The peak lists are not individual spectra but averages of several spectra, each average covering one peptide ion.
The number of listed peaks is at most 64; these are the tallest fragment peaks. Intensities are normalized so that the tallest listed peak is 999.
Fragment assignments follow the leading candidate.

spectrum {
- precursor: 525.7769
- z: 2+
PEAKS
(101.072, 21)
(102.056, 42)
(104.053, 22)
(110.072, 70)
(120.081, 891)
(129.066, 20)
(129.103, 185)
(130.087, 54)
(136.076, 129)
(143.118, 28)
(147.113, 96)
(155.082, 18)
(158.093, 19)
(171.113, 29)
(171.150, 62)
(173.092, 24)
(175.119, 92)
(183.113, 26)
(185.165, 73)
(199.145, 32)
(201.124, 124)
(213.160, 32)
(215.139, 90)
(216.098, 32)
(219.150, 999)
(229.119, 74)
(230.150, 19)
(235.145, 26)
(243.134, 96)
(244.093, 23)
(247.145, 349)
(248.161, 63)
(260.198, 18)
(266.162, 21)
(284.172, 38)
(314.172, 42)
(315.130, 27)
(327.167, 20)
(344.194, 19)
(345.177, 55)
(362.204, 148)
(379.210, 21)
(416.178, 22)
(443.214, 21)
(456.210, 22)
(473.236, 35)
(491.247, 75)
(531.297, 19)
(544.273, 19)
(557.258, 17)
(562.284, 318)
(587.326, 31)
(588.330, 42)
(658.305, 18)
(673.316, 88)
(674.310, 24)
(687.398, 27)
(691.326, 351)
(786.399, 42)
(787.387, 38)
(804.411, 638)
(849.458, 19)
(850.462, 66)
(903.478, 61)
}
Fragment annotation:
147.113 → y1
248.161 → y2
362.204 → y3
491.247 → y4
562.284 → y5
691.326 → y6
804.411 → y7
903.478 → y8
247.145 → b2
129.103 → y1-H2O
130.087 → y1-NH3
230.150 → y2-H2O
344.194 → y3-H2O
345.177 → y3-NH3
473.236 → y4-H2O
544.273 → y5-H2O
673.316 → y6-H2O
786.399 → y7-H2O
787.387 → y7-NH3
219.150 → a2
185.165 → internal-VI-CO
213.160 → internal-VI
215.139 → internal-IE-CO
216.098 → internal-NT
243.134 → internal-IE
244.093 → internal-EN
314.172 → internal-IEA
315.130 → internal-AEN
416.178 → internal-AENT
443.214 → internal-IEAE
102.056 → imm E
120.081 → imm F
674.310 → y6-H2O iso1
Likeliest peptide: FVIEAENTK
Est. probability: 99%
Formula: C47H75N11O16
Calculated monoisotopic mass: 1049.5393 Da
Cleavages seen: 8 of 8
Stretches of unproven order: none

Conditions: Taxonomy: Escherichia coli. Fragmented using HCD.